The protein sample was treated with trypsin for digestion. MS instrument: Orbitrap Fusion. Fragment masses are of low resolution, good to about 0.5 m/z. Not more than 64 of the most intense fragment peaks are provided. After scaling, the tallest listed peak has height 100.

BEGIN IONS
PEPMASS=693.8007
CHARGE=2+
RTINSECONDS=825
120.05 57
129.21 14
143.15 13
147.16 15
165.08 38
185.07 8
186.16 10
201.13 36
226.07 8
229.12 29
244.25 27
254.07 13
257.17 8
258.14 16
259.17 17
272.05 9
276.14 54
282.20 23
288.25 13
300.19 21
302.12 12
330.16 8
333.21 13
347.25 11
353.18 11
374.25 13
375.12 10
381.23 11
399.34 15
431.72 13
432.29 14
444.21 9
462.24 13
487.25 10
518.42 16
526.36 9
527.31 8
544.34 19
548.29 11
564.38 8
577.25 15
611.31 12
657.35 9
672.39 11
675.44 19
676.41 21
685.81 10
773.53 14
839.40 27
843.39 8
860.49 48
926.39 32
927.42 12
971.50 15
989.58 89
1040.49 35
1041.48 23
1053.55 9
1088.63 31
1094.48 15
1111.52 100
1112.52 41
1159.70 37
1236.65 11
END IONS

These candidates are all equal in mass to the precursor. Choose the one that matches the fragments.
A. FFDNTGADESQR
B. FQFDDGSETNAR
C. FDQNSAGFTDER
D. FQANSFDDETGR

The answer is D.

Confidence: 0.99
Ions assigned:
258.14: b(2)-H2O
259.17: b(2)-NH3
276.14: b(2)
330.16: b(3)-NH3
333.21: y(3)
347.25: b(3)
444.21: b(4)-NH3
462.24: y(4)
548.29: b(5)
577.25: y(5)
839.40: y(7)
926.39: y(8)
927.42: y(8) 13C
1040.49: y(9)
1041.48: y(9) 13C
1094.48: y(10)-NH3
1111.52: y(10)
1112.52: y(10) 13C